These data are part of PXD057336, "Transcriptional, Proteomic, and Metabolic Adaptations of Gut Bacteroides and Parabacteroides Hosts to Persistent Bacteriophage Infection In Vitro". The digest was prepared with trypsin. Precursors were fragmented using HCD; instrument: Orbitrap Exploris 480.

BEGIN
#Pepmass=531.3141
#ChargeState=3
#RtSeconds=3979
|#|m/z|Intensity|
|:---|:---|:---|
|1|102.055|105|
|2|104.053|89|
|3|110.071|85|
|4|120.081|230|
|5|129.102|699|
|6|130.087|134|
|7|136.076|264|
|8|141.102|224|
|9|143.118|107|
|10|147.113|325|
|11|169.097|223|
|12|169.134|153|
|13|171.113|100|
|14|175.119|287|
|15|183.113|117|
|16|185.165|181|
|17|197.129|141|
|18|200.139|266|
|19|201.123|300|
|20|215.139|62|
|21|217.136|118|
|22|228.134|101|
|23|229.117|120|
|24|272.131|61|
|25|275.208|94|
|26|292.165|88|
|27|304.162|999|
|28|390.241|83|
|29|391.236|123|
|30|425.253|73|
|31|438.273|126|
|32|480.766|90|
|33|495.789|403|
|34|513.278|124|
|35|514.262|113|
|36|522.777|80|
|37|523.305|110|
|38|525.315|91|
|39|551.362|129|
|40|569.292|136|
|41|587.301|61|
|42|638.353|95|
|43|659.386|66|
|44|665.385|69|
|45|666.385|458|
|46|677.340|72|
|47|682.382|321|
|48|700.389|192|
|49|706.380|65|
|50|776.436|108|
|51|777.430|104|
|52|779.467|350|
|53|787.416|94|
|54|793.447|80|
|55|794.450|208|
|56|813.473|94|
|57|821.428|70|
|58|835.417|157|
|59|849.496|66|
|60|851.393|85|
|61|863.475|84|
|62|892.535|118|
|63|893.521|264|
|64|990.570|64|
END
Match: EVTKEIILDLYKK - 99%
Elemental formula: C74H126N16O22 | Precursor mass error: -1.7 ppm | Intensity explained: 38% | Bond coverage: 9 of 12
Peak assignments: 102.06 a1 | 129.10 y1-H2O | 130.09 y1-NH3 | 136.08 imm. Y | 147.11 y1 | 201.12 a2 | 229.12 b2 | 275.21 y2 | 390.24 y6++ | 438.27 y3 | 525.32 p-H2O+++ | 551.36 y4 | 569.29 b5-H2O | 587.30 b5 | 666.39 y5 | 682.38 b6-H2O | 700.39 b6 | 779.47 y6 | 813.47 b7